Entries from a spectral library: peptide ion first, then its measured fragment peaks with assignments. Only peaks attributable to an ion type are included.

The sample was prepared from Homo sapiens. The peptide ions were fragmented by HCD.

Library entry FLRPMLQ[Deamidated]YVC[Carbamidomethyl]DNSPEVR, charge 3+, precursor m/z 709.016
```
	201.106|3.1 <internal-PM-CO>
	227.103|5.2 <internal-PE>
	229.100|3.9 <internal-PM>
	233.165|3.5 <a2>
	235.144|5.3 <internal-YV-CO>
	250.645|3.0 <y4^2>
	263.139|1.8 <internal-YV>
	274.187|15.2 <y2>
	276.065|5.7 <internal-C[Carbamidomethyl]D>
	379.723|3.7 <b6^2>
	390.107|5.2 <internal-C[Carbamidomethyl]DN>
	403.228|1.9 <y3>
	417.260|7.2 <b3>
	444.248|6.4 <b7^2>
	477.140|3.2 <internal-C[Carbamidomethyl]DNS>
	479.705|1.8 <y8-H2O^2>
	480.199|4.0 <y8-NH3^2>
	488.713|7.9 <y8^2>
	500.283|30.5 <y4>
	525.777|14.6 <b8^2>
	575.311|3.3 <b9^2>
	587.315|18.9 <y5>
	645.354|8.2 <b5>
	683.345|1.9 <y6-H2O>
	684.328|6.2 <y6-NH3>
	701.357|31.0 <y6>
	730.438|4.0 <a6>
	758.439|15.3 <b6>
	798.382|4.5 <y7-H2O>
	799.362|5.3 <y7-NH3>
	816.384|38.6 <y7>
	846.372|9.3 <y14-NH3^2>
	859.484|8.0 <a7>
	887.482|64.2 <b7>
	958.402|6.5 <y8-H2O>
	959.388|14.3 <y8-NH3>
	976.415|100.0 <y8>
	1022.547|11.8 <a8>
	1032.527|1.8 <b8-H2O>
	1050.545|52.5 <b8>
	1058.454|2.0 <y9-NH3>
	1075.484|17.9 <y9>
	1121.617|17.7 <a9>
	1149.614|23.0 <b9>
	1238.551|8.0 <y10>
```
Conf.: 95%